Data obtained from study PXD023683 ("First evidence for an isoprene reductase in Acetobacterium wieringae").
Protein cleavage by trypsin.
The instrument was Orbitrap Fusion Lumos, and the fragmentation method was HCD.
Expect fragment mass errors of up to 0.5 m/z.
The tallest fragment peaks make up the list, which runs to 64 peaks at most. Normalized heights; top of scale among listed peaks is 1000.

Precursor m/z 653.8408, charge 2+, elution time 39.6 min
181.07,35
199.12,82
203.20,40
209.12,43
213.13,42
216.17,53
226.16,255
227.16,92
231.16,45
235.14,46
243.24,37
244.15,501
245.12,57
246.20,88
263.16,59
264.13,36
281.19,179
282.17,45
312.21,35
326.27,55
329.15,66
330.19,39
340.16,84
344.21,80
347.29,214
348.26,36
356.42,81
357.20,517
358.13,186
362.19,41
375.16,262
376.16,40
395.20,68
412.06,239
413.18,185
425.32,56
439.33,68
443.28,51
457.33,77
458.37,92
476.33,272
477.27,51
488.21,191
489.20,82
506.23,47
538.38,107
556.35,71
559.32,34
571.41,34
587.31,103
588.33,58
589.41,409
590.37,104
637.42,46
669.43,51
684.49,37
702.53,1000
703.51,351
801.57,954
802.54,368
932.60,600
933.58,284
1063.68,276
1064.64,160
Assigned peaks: 246.20 [y2] | 347.29 [y3] | 476.33 [y4] | 589.41 [y5] | 702.53 [y6] | 801.57 [y7] | 932.60 [y8] | 1063.68 [y9] | 244.15 [b2] | 375.16 [b3] | 506.23 [b4] | 571.41 [y5-H2O] | 684.49 [y6-H2O] | 226.16 [b2-H2O] | 357.20 [b3-H2O] | 488.21 [b4-H2O] | 587.31 [b5-H2O] | 216.17 [a2] | 376.16 [b3 M+1] | 477.27 [y4 M+1] | 590.37 [y5 M+1] | 703.51 [y6 M+1] | 802.54 [y7 M+1] | 933.58 [y8 M+1] | 1064.64 [y9 M+1]
Putative IDs:
- ENMMVLLETVK - 99%
Elemental formula: C56H99N13O18S2 | Calculated monoisotopic mass: 1305.6672 Da | Precursor mass error: -0.2 ppm | Matched intensity: 72% | Precursor neutral mass: 1305.667 Da | Order not fixed by the main ion series: E1-N2, V10-K11